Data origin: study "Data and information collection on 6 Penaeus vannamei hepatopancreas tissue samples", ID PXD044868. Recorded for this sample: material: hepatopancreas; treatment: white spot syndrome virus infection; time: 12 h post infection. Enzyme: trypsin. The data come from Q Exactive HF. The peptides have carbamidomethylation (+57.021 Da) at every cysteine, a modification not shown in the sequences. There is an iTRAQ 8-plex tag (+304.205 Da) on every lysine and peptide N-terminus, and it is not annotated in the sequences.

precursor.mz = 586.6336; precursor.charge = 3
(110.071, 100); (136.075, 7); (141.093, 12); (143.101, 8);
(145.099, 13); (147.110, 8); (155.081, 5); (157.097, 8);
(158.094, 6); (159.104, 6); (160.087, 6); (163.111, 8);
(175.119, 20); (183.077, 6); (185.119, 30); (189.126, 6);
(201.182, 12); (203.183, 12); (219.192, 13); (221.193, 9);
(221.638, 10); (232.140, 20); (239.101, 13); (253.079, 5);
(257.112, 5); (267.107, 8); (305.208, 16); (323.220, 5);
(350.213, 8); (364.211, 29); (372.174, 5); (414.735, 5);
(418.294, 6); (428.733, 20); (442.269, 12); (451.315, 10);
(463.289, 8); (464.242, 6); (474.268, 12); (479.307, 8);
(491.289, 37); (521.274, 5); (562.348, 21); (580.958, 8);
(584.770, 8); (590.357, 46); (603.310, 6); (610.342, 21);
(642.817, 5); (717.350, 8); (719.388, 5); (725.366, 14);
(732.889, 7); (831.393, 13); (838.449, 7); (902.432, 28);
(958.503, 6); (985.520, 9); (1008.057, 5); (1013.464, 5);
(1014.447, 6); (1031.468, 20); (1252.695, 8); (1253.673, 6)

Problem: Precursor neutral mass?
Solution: 1756.879 Da, from (m/z − 1.00728) × 3.

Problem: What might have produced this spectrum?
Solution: WVHEANNELEGR, very strong, 99%

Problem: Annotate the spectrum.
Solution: {"Imm-H": 110.071, "y1-17": 158.094, "y1": 175.119, "y2": 232.140, "internal HE": 267.107, "b3^2+": 364.211, "internal ELE": 372.174, "b4^2+": 428.733, "a1": 463.289, "y4": 474.268, "b1": 491.289, "b6^2+": 521.274, "parent-17^3+": 580.958, "y10^2+": 584.770, "b2": 590.357, "y5": 603.310, "b8^2+": 642.817, "y6": 717.350, "y7": 831.393, "b4-18": 838.449, "y8": 902.432, "y9-18": 1013.464, "y9-17": 1014.447, "y9": 1031.468}

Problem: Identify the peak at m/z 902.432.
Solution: That peak, m/z 902.432, is y8: the last 8 residues (ANNELEGR), charge 1+.

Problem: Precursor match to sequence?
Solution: That is an error of -0.6 ppm, since the calculated m/z is 586.6339.

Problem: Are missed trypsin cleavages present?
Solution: No site was missed.